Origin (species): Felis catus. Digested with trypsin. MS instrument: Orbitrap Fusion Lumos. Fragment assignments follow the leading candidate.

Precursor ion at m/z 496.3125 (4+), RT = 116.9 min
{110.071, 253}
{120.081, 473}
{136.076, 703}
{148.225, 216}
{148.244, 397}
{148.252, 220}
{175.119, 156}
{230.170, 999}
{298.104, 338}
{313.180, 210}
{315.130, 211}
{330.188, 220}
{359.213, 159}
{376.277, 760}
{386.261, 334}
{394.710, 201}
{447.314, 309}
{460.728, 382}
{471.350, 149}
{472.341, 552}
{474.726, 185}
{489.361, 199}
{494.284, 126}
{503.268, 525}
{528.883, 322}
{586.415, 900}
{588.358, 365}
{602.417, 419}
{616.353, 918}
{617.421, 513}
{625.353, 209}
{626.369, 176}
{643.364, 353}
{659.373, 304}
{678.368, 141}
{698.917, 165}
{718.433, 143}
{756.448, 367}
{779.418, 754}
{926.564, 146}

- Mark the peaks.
  376.277 [y1 +K[TMT6plex]], 489.361 [y2 +L], 586.415 [y3 +P], 472.341 [y4++ +K[TMT6plex]], 528.883 [y5++ +I], 602.417 [y6++ +F], 359.213 [b1 +[TMT6plex]-E], 503.268 [b3 +SG], 616.353 [b4 +L], 779.418 [b5 +Y], 698.917 [b8++ +FIK[TMT6plex]], 471.350 [y2-H2O], 588.358 [a4], 120.081 [immonium F], 136.076 [immonium Y], 230.170 [cleaved tag]

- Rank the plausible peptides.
  [TMT6plex]-ESGLYFIK[TMT6plex]PLK[TMT6plex] - 99%